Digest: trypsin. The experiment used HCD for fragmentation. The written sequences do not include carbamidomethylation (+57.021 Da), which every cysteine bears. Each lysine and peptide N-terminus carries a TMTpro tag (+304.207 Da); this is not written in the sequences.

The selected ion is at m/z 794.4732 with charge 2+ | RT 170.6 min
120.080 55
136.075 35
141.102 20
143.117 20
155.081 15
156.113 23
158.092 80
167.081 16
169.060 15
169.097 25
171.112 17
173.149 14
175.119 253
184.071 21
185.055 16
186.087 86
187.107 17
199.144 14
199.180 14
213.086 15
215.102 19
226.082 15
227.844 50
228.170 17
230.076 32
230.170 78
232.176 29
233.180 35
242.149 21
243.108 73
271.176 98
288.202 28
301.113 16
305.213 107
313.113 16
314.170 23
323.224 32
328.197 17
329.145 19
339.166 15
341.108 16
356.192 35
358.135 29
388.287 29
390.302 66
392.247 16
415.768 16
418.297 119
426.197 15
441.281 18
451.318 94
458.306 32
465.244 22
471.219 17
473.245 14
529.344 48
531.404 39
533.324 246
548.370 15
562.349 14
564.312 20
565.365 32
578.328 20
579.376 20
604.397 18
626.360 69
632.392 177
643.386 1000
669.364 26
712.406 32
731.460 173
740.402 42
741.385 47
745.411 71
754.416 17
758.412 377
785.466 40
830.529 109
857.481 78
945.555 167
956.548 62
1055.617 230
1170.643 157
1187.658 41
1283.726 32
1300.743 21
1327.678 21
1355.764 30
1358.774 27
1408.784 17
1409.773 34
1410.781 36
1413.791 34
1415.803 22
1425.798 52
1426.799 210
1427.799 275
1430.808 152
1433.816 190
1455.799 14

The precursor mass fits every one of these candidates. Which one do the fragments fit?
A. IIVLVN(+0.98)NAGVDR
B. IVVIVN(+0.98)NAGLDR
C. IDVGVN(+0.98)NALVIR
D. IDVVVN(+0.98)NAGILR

D = IDVVVN(+0.98)NAGILR. Matched b and y fragment ions: 3 for A, 3 for B, 9 for C and 18 for D.

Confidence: almost certain
Fragment assignments: 143.117 = GI-CO internal, 158.092 = y1-NH3, 171.112 = GI internal, 175.119 = y1, 186.087 = NA internal, 187.107 = DV-CO internal, 199.144 = VV internal, 215.102 = DV internal, 230.076 = N(+0.98)N internal, 242.149 = AGI internal, 243.108 = NAG internal, 271.176 = y2-NH3, 288.202 = y2, 301.113 = N(+0.98)NA internal, 305.213 = intact tag, 314.170 = DVV internal, 329.145 = VN(+0.98)N internal, 356.192 = NAGI internal, 358.135 = N(+0.98)NAG internal, 390.302 = a1, 418.297 = b1, 441.281 = y4-NH3, 458.306 = y4, 529.344 = y5, 533.324 = b2, 604.397 = a3, 626.360 = y6-NH3, 632.392 = b3, 643.386 = y6, 731.460 = b4, 741.385 = y7-NH3, 758.412 = y7, 785.466 = parent-H2O^2, 830.529 = b5, 857.481 = y8, 945.555 = b6, 956.548 = y9, 1055.617 = y10, 1170.643 = y11, 1187.658 = b9, 1300.743 = b10